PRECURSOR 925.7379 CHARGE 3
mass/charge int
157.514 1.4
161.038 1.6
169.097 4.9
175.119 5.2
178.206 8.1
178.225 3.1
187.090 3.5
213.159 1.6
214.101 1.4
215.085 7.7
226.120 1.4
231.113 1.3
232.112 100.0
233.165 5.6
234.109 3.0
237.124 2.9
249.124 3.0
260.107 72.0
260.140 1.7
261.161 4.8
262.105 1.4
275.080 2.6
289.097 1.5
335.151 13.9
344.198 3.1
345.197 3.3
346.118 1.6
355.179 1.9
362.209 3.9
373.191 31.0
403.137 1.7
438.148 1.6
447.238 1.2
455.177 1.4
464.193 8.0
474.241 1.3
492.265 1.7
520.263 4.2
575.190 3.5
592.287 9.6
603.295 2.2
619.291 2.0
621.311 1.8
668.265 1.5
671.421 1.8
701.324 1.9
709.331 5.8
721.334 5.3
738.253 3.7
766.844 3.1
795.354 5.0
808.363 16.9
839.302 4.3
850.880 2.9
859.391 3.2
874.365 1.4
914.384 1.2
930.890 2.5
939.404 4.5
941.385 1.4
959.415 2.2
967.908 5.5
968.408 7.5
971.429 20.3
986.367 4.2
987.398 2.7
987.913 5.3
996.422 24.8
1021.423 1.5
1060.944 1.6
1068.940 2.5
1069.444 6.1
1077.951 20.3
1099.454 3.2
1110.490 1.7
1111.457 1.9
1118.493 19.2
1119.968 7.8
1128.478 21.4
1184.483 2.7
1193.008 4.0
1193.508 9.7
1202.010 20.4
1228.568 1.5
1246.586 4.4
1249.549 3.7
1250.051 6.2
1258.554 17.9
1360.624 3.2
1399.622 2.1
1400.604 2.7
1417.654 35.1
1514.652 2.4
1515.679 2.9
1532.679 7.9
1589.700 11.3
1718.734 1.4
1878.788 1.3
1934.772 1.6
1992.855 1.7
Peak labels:
  175.119 y1 +R
  335.151 y2 +C[+57.0215]
  464.193 y3 +E
  592.287 y4 +K
  721.334 y5 +E
  808.363 y6 +S
  971.429 y7 +Y
  1118.493 y8 +F
  1246.586 y9 +K
  1360.624 y10 +N
  1417.654 y11 +G
  709.331 y11^2
  1532.679 y12 +N[+0.9840]
  766.844 y12^2
  1589.700 y13 +G
  795.354 y13^2
  859.391 y14^2 +Q
  939.404 y15^2 +C[+57.0215]
  967.908 y16^2 +G
  996.422 y17^2 +G
  1077.951 y18^2 +Y
  1128.478 y19^2 +T
  1202.010 y20^2 +F
  1258.554 y21^2 +L
  260.107 b2 +C[+57.0215]V
  373.191 b3 +L
  520.263 b4 +F
  621.311 b5 +T
  1228.568 y9-H2O
  850.880 y14-NH3^2
  930.890 y15-NH3^2
  987.913 y17-NH3^2
  1068.940 y18-H2O^2
  1069.444 y18-NH3^2
  1119.968 y19-NH3^2
  1193.008 y20-H2O^2
  1193.508 y20-NH3^2
  1249.549 y21-H2O^2
  1250.051 y21-NH3^2
  355.179 b3-H2O
  603.295 b5-H2O
  232.112 a2
  345.197 a3
  492.265 a4
  213.159 internal-VL
  231.113 internal-FT-H2O
  233.165 internal-LF-CO
  249.124 internal-FT
  261.161 internal-LF
  275.080 internal-GGC[+57.0215]
  289.097 internal-C[+57.0215]Q
  344.198 internal-LFT-H2O
  346.118 internal-GC[+57.0215]Q
  362.209 internal-LFT
  403.137 internal-GGC[+57.0215]Q
  447.238 internal-GNKF
  968.408 y16^2 isotope
Top candidate: C[+57.0215]VLFTYGGC[+57.0215]QGN[+0.9840]GNKFYSEKEC[+57.0215]R (very strong)
PTMs: carbamidomethylation on C1, carbamidomethylation on C9, deamidation on N12 and carbamidomethylation on C22
Chemical formula: C118H175N33O39S3
Explained intensity: 85%
Cleavages seen: 21 of 22
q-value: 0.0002
Precursor neutral mass: 2774.192 Da
Residues the ladder does not order: C1-V2

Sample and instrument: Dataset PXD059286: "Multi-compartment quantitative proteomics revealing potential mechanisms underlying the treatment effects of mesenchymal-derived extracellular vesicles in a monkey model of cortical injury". This one is from Macaca mulatta. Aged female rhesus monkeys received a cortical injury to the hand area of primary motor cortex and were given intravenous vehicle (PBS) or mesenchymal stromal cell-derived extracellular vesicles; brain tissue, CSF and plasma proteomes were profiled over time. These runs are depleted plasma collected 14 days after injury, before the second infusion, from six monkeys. Enzyme used for proteolysis: trypsin. Fragmentation was carried out by HCD, with Orbitrap Fusion Lumos as the instrument.